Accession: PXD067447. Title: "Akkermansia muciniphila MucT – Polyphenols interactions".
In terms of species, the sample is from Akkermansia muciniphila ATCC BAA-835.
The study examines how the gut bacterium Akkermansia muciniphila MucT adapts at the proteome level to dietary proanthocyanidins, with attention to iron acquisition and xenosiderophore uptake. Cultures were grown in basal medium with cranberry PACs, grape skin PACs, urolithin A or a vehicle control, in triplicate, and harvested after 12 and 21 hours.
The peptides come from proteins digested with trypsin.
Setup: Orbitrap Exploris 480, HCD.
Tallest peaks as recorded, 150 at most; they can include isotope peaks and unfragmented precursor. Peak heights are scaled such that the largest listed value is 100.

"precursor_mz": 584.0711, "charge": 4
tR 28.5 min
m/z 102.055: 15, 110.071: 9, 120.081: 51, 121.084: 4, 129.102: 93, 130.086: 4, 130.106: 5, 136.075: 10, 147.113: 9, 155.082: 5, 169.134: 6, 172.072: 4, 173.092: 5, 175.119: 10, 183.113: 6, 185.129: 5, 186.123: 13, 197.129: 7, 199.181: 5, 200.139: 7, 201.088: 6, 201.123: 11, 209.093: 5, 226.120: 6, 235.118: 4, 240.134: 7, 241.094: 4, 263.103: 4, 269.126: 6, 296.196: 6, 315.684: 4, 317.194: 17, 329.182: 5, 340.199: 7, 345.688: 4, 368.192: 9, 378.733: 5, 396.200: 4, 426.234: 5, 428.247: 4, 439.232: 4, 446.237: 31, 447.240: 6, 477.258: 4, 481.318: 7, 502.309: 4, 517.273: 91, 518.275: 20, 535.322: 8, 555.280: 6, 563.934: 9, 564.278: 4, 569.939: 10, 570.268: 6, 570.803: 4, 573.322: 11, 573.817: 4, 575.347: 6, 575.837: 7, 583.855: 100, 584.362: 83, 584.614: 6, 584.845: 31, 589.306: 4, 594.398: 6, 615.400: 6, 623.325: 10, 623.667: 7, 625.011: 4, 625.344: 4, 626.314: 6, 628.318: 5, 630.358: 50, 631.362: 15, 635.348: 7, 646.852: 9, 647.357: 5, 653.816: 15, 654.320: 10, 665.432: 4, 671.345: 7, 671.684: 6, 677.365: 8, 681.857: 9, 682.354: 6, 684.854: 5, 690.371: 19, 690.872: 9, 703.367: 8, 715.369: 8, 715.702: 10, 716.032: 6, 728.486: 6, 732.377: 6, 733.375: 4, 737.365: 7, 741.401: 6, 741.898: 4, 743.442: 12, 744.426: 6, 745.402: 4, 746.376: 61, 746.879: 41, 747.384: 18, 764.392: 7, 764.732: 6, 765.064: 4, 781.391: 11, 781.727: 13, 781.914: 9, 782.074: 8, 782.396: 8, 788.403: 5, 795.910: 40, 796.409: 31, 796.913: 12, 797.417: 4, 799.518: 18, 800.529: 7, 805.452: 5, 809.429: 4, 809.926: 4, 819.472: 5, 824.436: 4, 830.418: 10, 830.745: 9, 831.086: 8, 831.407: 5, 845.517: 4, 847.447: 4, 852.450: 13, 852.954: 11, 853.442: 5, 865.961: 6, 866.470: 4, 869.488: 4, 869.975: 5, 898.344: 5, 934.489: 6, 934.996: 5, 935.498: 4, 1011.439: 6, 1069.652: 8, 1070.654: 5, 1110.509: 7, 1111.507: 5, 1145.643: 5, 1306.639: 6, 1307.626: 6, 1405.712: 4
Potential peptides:
1. GKPVVLAASTHDGEEVLIAEAAR 99%
PTMs: none | Elemental formula: C101H169N29O34 | Monoisotopic mass: 2332.2387 Da | Explained intensity: 35% | Backbone bonds with an ion: 12 of 22 | From protein: 3-deoxy-D-manno-octulosonic acid transferase (Amuc_0474, B2UNU2) | Position in protein: 239-261 | Observed mass: 2332.255 Da
Interpreted peaks: 175.119 is y(1) | 317.194 is y(3) | 446.237 is y(4) | 517.273 is y(5) | 630.358 is y(6) | 315.684 is y(6)^2+ | 743.442 is y(7) | 186.123 is b(2) | 481.318 is b(5) | 594.398 is b(6) | 665.432 is b(7) | 681.857 is b(14)^2+ | 746.376 is b(15)^2+ | 795.910 is b(16)^2+ | 852.450 is b(17)^2+ | 570.803 is y(11)-NH3^2+ | 628.318 is y(12)-NH3^2+ | 183.113 is b(4)-NH3^2+ | 737.365 is b(15)-H2O^2+ | 296.196 is internal-PVV | 102.055 is immonium E | 110.071 is immonium H | 447.240 is y(4) M+1 | 518.275 is y(5) M+1 | 631.362 is y(6) M+1 | 682.354 is b(14)^2+ M+1 | 746.879 is b(15)^2+ M+1 | 747.384 is b(15)^2+ M+2 | 796.409 is b(16)^2+ M+1 | 796.913 is b(16)^2+ M+2 | 797.417 is b(16)^2+ M+3 | 852.954 is b(17)^2+ M+1